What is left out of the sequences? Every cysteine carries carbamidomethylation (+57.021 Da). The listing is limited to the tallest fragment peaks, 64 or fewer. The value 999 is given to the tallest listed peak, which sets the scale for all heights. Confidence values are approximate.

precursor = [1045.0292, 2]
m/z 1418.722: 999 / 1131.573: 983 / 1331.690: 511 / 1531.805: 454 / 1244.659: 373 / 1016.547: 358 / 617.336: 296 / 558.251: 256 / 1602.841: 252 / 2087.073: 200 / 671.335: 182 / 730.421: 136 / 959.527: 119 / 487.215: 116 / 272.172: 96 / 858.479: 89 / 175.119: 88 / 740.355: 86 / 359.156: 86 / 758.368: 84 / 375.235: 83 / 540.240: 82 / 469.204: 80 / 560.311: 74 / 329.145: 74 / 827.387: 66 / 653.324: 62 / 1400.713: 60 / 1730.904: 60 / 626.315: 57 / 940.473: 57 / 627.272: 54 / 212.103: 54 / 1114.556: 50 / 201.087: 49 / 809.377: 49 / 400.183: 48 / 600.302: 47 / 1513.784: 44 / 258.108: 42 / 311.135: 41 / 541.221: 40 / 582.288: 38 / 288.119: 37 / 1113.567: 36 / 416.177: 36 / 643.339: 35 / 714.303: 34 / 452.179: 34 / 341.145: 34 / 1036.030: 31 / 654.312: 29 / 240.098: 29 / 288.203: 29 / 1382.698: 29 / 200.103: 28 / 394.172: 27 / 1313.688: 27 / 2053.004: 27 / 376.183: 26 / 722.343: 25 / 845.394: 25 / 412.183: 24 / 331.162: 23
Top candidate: ASAEQALSSLN(deam)GTQLGGQSIR
How sure: 0.99
Next best: -
Mods: deamidation on N11; Elemental formula: C85H145N27O34; Calculated monoisotopic mass: 2088.0447 Da; Precursor mass error: -0.4 ppm; Intensity explained: 90%; Cleavages seen: 16 of 20; Source protein: Polyadenylate-binding protein RBP45 (LOC104242357, A0A1U7Y194); Neutral mass: 2088.044 Da; Order not fixed by the main ion series: A1-E4, G17-Q18
Fragment matches:
m/z 175.119: y1
m/z 200.103: QA internal
m/z 201.087: AE internal
m/z 212.103: b3-H2O
m/z 240.098: EQ-H2O internal
m/z 258.108: EQ internal
m/z 288.119: SAE internal
m/z 288.203: y2
m/z 311.135: AEQ-H2O internal
m/z 329.145: AEQ internal
m/z 331.162: a4
m/z 341.145: b4-H2O
m/z 359.156: b4
m/z 375.235: y3
m/z 400.183: AEQA internal
m/z 416.177: SAEQ internal
m/z 469.204: b5-H2O
m/z 487.215: b5
m/z 540.240: b6-H2O
m/z 541.221: b6-NH3
m/z 558.251: b6
m/z 560.311: y5
m/z 617.336: y6
m/z 643.339: a7
m/z 653.324: b7-H2O
m/z 654.312: b7-NH3
m/z 671.335: b7
m/z 730.421: y7
m/z 740.355: b8-H2O
m/z 758.368: b8
m/z 827.387: b9-H2O
m/z 845.394: b9
m/z 858.479: y8
m/z 940.473: b10-H2O
m/z 959.527: y9
m/z 1016.547: y10
m/z 1036.030: precursor-H2O++
m/z 1113.567: y11-H2O
m/z 1114.556: y11-NH3
m/z 1131.573: y11
m/z 1244.659: y12
m/z 1313.688: y13-H2O
m/z 1331.690: y13
m/z 1400.713: y14-H2O
m/z 1418.722: y14
m/z 1513.784: y15-H2O
m/z 1531.805: y15
m/z 1602.841: y16
m/z 1730.904: y17

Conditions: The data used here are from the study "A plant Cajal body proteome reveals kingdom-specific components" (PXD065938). Sample origin: Nicotiana benthamiana. Sample details: material: leaf nuclear fractions and isolated Cajal bodies; extract: fluorescence-activated sorted nuclei and particles, crosslink reversed; method: label-free, Orbitrap Exploris 480, top20 HCD; pooled peak list. Digestion protease: trypsin. Where isotope peaks gave a fragment's charge, it was converted to its singly charged m/z.